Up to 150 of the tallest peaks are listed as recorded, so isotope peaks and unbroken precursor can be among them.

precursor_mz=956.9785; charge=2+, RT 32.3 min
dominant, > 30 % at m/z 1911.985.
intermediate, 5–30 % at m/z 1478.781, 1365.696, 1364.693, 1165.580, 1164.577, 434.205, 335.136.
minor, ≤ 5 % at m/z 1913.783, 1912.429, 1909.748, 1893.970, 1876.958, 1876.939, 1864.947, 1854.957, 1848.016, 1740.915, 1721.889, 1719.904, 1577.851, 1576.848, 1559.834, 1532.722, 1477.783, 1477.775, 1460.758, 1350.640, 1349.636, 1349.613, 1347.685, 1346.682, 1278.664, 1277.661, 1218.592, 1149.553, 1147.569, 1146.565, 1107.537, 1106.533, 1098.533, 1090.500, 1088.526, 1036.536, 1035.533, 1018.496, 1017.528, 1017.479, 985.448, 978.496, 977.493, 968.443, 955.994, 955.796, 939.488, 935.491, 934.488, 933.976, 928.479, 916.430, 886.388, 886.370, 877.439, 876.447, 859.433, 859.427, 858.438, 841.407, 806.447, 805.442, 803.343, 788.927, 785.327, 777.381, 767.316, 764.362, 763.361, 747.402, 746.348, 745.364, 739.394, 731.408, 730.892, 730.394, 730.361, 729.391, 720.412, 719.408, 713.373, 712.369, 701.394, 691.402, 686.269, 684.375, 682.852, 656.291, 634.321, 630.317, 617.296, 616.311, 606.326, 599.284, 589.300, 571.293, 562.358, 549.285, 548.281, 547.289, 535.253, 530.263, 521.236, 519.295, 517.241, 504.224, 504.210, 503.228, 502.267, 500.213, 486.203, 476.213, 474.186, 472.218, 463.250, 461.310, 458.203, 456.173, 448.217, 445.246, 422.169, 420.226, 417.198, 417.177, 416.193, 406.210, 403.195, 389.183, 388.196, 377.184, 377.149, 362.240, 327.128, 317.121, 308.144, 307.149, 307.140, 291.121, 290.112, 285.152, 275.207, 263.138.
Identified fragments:
275.21 y(2)
362.24 y(3)
417.18 b(4)-H2O
417.20 internal-ETVS
461.31 y(4)
474.19 internal-ETEN
530.26 b(5)-H2O
562.36 y(5)
617.30 b(6)-H2O
682.85 y(12)^2+
691.40 y(6)
739.39 y(13)^2+
788.93 y(14)^2+
805.44 y(7)
806.45 y(7) isotope
859.43 b(8)-H2O
877.44 b(8)
934.49 y(8)
935.49 y(8) isotope
1017.53 y(9)-H2O
1035.53 y(9)
1036.54 y(9) isotope
1090.50 b(10)-NH3
1146.57 y(10)-H2O
1147.57 y(10)-H2O isotope
1164.58 y(10)
1165.58 y(10) isotope
1277.66 y(11)
1278.66 y(11) isotope
1346.68 y(12)-H2O
1347.69 y(12)-H2O isotope
1364.69 y(12)
1365.70 y(12) isotope
1460.76 y(13)-NH3
1477.78 y(13)
1478.78 y(13) isotope
1532.72 b(14)-H2O
1576.85 y(14)
1577.85 y(14) isotope
1721.89 y(15)-H2O
Peptide candidates:
1. GN(+0.98)YVISIETENETVSKK at M+1: 65%
Precursor neutral mass: 1911.942 Da (M+1 peak)

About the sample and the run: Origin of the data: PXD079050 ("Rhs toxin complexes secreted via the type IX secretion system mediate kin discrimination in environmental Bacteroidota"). Sample organism: Chryseobacterium nematophagum. Conditions of this sample: material: culture supernatant (secreted proteins); genotype: wild type; time: overnight culture; extract: TCA precipitation. Peptides were generated by digestion with trypsin. Mass spectrometer: timsTOF HT.